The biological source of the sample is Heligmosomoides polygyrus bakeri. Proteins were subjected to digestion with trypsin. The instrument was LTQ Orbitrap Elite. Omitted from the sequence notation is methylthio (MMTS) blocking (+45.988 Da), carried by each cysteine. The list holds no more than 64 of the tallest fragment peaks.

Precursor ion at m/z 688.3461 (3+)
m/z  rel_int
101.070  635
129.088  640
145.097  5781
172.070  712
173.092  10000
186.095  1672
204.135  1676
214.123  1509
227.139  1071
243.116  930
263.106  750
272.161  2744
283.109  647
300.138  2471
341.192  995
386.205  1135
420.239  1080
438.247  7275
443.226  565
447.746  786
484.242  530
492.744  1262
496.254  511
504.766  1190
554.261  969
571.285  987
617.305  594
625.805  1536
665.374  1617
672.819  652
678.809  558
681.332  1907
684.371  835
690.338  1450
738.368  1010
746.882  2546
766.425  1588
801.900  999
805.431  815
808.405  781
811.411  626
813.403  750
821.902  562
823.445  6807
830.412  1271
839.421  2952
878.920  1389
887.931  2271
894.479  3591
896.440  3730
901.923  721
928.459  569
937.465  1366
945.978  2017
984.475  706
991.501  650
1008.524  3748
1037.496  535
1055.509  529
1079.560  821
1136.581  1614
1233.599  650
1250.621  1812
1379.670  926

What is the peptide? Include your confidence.
TAVNGQLQ[+0.9840]NGANAGTNLPHGK [confident]

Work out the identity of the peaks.
b(2)	173.092
y(4)	438.247
y(8)	823.445
a(2)	145.097
y(10)	1008.524
y(18)++	896.440
y(9)	894.479
y(17)++	839.421
b(3)	272.161
y(15)++	746.882
y(18)-NH3++	887.931
y(19)++	945.978
y(14)-H2O++	681.332
y(13)	1250.621
y(2)	204.135
y(6)	665.374
y(12)	1136.581
y(7)	766.425
y(14)++	690.338
y(19)-NH3++	937.465
y(17)-H2O++	830.412
y(10)++	504.766
b(4)	386.205
y(4)-H2O	420.239
y(15)-NH3++	738.368
y(16)-H2O++	801.900
y(3)	341.192
b(6)	571.285
b(6)-NH3	554.261
y(14)	1379.670
b(7)	684.371
y(11)	1079.560
y(8)-H2O	805.431
y(9)++	447.746
b(8)	813.403
b(10)	984.475
y(10)-NH3	991.501
y(13)-NH3	1233.599
imm Q	101.070
y(13)-NH3++	617.305
b(5)	443.226
b(11)-H2O	1037.496
b(11)	1055.509
y(10)-NH3++	496.254

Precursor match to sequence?
Error -1.3 ppm vs. calculated m/z 688.3470.